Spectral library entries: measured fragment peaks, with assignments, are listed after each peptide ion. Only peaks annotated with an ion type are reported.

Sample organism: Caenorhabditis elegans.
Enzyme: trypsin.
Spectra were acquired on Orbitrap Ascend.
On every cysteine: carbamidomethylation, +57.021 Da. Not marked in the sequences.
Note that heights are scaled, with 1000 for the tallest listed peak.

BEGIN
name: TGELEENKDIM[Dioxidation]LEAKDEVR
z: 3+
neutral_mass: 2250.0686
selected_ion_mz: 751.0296
131.081: 174 a2
159.076: 483 b2
175.119: 254 y1
187.072: 124 GE internal
243.133: 189 EL internal
274.187: 647 y2
288.119: 921 b3
401.203: 202 b4
403.229: 307 y3
518.257: 317 y4
561.778: 135 y9++
618.318: 189 y10++
646.352: 324 y5
646.786: 112 b11++
655.326: 381 y16+++
675.832: 131 y11++
698.342: 243 y17+++
739.882: 174 y12++
745.026: 361 precursor-H2O+++
796.901: 343 y13++
846.432: 400 y7
852.416: 215 y14-H2O++
861.421: 613 y14++
916.938: 246 y15-H2O++
925.942: 1000 y15++
959.515: 301 y8
982.486: 580 y16++
989.451: 377 b17++
1016.449: 247 b9
1122.543: 391 y9
1235.632: 256 y10
1292.566: 128 b11
1350.664: 221 y11
END
Confidence in the match: 0.90

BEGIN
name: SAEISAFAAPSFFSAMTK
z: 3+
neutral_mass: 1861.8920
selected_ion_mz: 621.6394
120.081: 533 imm(F)
129.102: 141 y1-H2O
130.086: 61 y1-NH3
131.081: 215 a2
147.112: 117 y1
157.097: 88 PS-CO internal
159.076: 165 b2
185.092: 87 PS internal
248.160: 63 y2
288.119: 144 b3
306.145: 76 SAF internal
508.249: 711 y9++
537.269: 121 y5
541.261: 70 b6-H2O
559.274: 80 b6
684.339: 222 y6
688.332: 68 y13++
706.338: 146 b7
759.366: 90 b8-H2O
777.377: 180 b8
831.405: 252 y7
918.437: 320 y8
997.479: 61 y9-H2O
1015.492: 1000 y9
1086.532: 150 y10
1157.558: 69 y11
END
Confidence in the match: 0.99

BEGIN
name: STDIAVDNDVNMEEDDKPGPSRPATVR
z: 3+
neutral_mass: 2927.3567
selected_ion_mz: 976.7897
171.077: 104 b2-H2O
201.123: 167 TV internal
286.103: 263 b3-H2O
304.114: 498 b3
389.203: 198 a4
417.198: 217 b4
470.224: 117 b5-H2O
488.235: 277 b5
519.297: 188 y10++
526.298: 100 y5-NH3
583.343: 433 y11++
587.303: 106 b6
640.857: 212 y12++
949.955: 174 y17++
994.930: 180 b18++
999.488: 264 y18++
1057.002: 118 y19++
1114.024: 336 y20++
1163.028: 145 y21-NH3++
1165.680: 169 y11
1171.538: 1000 y21++
1221.073: 646 y22++
1248.085: 158 y23-NH3++
1256.591: 921 y23++
1370.648: 127 y25++
END
Confidence in the match: 0.99